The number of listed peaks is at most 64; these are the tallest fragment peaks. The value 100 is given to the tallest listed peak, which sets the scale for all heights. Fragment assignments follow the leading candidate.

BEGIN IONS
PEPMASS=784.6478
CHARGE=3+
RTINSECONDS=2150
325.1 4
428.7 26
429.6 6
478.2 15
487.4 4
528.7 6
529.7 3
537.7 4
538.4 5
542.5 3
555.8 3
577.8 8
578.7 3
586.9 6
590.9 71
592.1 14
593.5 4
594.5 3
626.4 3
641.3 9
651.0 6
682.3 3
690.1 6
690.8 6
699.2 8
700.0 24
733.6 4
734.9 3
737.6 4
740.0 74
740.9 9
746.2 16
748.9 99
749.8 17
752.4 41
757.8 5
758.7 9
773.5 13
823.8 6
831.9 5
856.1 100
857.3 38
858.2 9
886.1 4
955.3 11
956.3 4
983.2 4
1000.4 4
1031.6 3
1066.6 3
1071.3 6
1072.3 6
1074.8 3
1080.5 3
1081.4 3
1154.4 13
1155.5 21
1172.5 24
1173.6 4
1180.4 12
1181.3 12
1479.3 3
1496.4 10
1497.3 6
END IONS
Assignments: 856.1: y6 | 428.7: y6^2 | 955.3: y7 +V | 478.2: y7^2 | 1180.4: y9 +PQ | 590.9: y9^2 | 641.3: y10^2 +T | 886.1: b7 | 1071.3: b10 +GGA | 1172.5: b11 +T | 699.2: b13^2 +PQ | 1496.4: b14 +V | 748.9: b14^2 | 983.2: b9-NH3 | 487.4: b10-H3PO4^2 | 1154.4: b11-H2O | 537.7: b11-H3PO4^2 | 700.0: b14-H3PO4^2 | 831.9: b16-H3PO4^2 | 752.4: prec-H3PO4^3 | 857.3: y6+i | 956.3: y7+i | 1173.6: b11+i | 1497.3: b14+i
Plausible peptides:
1. NHLS(ph)PQEGGATPQVPS(ph)PC(cam)C(cam)R [90%]
PTMs: phosphorylation on S4, phosphorylation on S16, carbamidomethylation on C18 and carbamidomethylation on C19 | Molecular formula: C89H144N30O37P2S2 | Precursor mass error: -0.4 ppm | Explained intensity: 63% | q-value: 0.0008 | Protein: Sentrin-specific protease 3 (Senp3, Q9EP97) | Position in protein: 160-179 | Species: Mus musculus | Order not fixed by the main ion series: N1-E7, G8-A10, P12-Q13, P15-R20

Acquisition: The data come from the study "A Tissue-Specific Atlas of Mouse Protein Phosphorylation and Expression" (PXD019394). Sampled organism(s): Mus musculus. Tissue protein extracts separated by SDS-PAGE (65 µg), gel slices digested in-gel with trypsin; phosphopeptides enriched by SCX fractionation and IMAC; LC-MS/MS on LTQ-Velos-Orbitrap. The digest was prepared with trypsin. Dissociation method: CID. Fragment m/z values are accurate only to about 0.5.